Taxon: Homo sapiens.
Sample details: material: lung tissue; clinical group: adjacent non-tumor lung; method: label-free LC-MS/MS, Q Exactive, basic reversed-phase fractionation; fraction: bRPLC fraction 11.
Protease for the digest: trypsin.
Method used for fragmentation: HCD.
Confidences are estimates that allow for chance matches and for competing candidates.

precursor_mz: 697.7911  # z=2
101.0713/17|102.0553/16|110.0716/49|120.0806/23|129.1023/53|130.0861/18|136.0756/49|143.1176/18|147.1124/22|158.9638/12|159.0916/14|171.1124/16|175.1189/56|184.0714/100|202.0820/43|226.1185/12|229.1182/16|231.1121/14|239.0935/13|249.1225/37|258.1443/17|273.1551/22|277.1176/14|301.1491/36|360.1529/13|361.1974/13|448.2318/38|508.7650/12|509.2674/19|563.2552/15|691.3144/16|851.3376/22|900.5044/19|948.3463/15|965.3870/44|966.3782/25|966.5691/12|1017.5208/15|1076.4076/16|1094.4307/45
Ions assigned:
y1 +R	175.12
y2 +W	361.20
y3 +S	448.23
y4 +D	563.26
y5 +Q	691.31
y6 +C(cam)	851.34
y7 +N	965.39
y8 +E	1094.43
b2 +(carb)-SA	202.08
b3 +V	301.15
b2-H2O	184.07
a3	273.16
AV-CO internal	143.12
AV internal	171.11
VE internal	229.12
Imm-Q	101.07
Imm-E	102.06
Imm-W	159.09
Best match: (carb)-SAVENC(cam)QDSWR
P(correct): 0.99
Error: -0.3 ppm
Source protein: 6-phosphogluconate dehydrogenase, decarboxylating (PGD, P52209)
Location: 397-407
Protein's organism: Homo sapiens